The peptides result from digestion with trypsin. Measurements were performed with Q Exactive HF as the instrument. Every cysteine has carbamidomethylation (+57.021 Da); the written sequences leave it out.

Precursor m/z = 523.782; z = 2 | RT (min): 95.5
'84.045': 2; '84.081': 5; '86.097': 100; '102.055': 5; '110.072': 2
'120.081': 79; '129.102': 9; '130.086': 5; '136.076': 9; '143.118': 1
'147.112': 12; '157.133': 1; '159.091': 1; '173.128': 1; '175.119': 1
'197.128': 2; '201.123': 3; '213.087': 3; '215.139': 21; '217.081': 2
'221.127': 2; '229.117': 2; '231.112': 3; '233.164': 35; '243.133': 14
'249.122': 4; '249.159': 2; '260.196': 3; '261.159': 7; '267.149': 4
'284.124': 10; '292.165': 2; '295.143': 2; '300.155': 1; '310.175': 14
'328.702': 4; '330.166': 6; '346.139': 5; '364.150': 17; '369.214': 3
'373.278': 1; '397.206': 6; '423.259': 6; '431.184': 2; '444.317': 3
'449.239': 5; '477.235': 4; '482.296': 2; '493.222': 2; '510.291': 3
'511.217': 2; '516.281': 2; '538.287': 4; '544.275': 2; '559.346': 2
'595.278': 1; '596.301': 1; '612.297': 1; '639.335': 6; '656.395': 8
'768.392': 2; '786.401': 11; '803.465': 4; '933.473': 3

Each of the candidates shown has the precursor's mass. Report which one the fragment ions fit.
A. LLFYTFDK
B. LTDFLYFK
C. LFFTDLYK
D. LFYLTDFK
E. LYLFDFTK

Answer: C

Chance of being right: 99%
Assignments: L/I immonium = 86.097; F immonium = 120.081; a2 = 233.164; internal FTD = 364.150; y2 = 310.175; y1 = 147.112; y6 = 786.401; Y immonium = 136.076; y1-H2O = 129.102; b2 = 261.159; y5 = 639.335; y3 = 423.259; internal TDL = 330.166; K-NH3 immonium = 84.081; internal FTD-H2O = 346.139; y1-NH3 = 130.086; y4 = 538.287; internal FF-CO = 267.149; internal FT = 249.122; internal FTDL = 477.235; internal FT-H2O = 231.112; internal DL-CO = 201.123; y7 = 933.473; internal FF = 295.143; y6-H2O = 768.392; internal FT-CO = 221.127; y2-H2O = 292.165; internal FFTD = 511.217; internal TD = 217.081; internal DL = 229.117